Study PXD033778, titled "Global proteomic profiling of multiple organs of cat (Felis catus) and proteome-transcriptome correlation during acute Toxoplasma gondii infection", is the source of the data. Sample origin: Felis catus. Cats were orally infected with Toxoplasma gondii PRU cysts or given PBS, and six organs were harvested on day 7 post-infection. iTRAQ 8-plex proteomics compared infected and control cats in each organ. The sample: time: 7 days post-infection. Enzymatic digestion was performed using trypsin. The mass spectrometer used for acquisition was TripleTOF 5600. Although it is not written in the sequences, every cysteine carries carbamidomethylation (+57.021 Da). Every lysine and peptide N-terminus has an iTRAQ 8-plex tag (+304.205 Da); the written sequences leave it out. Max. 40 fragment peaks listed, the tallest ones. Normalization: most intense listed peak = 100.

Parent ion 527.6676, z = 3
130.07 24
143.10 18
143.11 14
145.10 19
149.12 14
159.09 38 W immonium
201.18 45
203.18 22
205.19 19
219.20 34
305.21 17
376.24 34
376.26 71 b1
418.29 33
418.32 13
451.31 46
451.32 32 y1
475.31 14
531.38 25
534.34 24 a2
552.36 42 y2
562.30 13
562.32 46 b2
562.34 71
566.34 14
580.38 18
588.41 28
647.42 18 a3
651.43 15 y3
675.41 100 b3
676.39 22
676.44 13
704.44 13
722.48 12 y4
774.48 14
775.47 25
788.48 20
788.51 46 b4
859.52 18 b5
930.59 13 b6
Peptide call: AWLLAAVTK
Est. probability: 0.99
Molecular formula: C61[13C]14H125N17[15N]2O17
Theoretical neutral mass: 1579.9911 Da
Mass error: -6.4 ppm
Explained intensity: 43%
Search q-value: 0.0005
Source protein: AP-4 complex subunit epsilon (AP4E1, A0ABI7ZWD9)
Location: 552-560
Order not shown by the fragments: none